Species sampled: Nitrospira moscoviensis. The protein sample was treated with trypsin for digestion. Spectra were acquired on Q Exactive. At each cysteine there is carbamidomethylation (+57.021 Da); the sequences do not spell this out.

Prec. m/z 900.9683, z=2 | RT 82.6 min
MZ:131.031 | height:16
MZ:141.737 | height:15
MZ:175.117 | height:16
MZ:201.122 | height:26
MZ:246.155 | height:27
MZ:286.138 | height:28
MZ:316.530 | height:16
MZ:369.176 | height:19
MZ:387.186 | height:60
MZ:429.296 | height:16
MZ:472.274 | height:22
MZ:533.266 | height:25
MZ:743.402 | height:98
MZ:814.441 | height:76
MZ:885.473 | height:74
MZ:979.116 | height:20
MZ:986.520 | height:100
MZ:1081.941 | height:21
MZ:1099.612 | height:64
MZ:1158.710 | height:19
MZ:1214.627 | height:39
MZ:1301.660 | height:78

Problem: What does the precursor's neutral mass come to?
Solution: 1799.922 Da = 2 × (m/z − 1.00728).

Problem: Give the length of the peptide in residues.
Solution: Length: 18 residues.

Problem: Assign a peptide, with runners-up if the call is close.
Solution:
#1 TGIDLSDLTAAPISAEAR - high

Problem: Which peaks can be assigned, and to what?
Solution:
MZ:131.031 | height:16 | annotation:?
MZ:141.737 | height:15 | annotation:?
MZ:175.117 | height:16 | annotation:y1
MZ:201.122 | height:26 | annotation:int LS
MZ:246.155 | height:27 | annotation:y2
MZ:286.138 | height:28 | annotation:int GID
MZ:316.530 | height:16 | annotation:?
MZ:369.176 | height:19 | annotation:b4-H2O
MZ:387.186 | height:60 | annotation:b4
MZ:429.296 | height:16 | annotation:?
MZ:472.274 | height:22 | annotation:?
MZ:533.266 | height:25 | annotation:y5
MZ:743.402 | height:98 | annotation:y7
MZ:814.441 | height:76 | annotation:y8
MZ:885.473 | height:74 | annotation:y9
MZ:979.116 | height:20 | annotation:?
MZ:986.520 | height:100 | annotation:y10
MZ:1081.941 | height:21 | annotation:?
MZ:1099.612 | height:64 | annotation:y11
MZ:1158.710 | height:19 | annotation:?
MZ:1214.627 | height:39 | annotation:y12
MZ:1301.660 | height:78 | annotation:y13